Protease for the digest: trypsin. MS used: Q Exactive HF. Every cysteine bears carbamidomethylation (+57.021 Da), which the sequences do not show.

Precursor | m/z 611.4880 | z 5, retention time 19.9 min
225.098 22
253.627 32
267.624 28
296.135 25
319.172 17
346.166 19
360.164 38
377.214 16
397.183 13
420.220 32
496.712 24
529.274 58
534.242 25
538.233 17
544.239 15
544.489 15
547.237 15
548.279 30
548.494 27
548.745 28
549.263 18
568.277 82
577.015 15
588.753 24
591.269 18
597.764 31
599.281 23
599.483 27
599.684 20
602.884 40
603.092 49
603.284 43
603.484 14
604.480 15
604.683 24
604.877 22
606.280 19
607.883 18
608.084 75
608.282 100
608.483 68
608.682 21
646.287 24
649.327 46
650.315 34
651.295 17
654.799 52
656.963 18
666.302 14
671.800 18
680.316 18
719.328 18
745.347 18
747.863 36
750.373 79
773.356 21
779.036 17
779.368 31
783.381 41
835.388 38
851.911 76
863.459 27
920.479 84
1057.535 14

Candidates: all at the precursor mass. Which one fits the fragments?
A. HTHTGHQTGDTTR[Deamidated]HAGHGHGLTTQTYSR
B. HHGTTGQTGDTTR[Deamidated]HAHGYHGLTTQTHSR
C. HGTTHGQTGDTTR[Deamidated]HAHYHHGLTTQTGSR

C, that is, HGTTHGQTGDTTR[Deamidated]HAHYHHGLTTQTGSR. A count of matched b and y ions gives 2 for A, 15 for B and 26 for C.

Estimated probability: 90%
Fragment ions:
267.624  b5++
296.135  b3+
319.172  y3+
360.164  b7++
397.183  b4+
420.220  y4+
496.712  b10++
529.274  y10++
534.242  b5+
538.233  b11-H2O++
547.237  b11++
548.279  y5+
568.277  y15+++
588.753  b12-H2O++
591.269  b6+
597.764  b12++
607.883  precursor-H2O^5
608.084  precursor-NH3^5
608.282  precursor-NH3^5 isotope
608.483  precursor-NH3^5 2nd isotope
608.682  precursor-NH3^5 3rd isotope
649.327  y6+
666.302  b18+++
719.328  b7+
745.347  y20+++
747.863  y13++
750.373  y7+
779.036  y21+++
779.368  y21+++ isotope
783.381  y14++
851.911  y15++
863.459  y8+
920.479  y9+
1057.535  y10+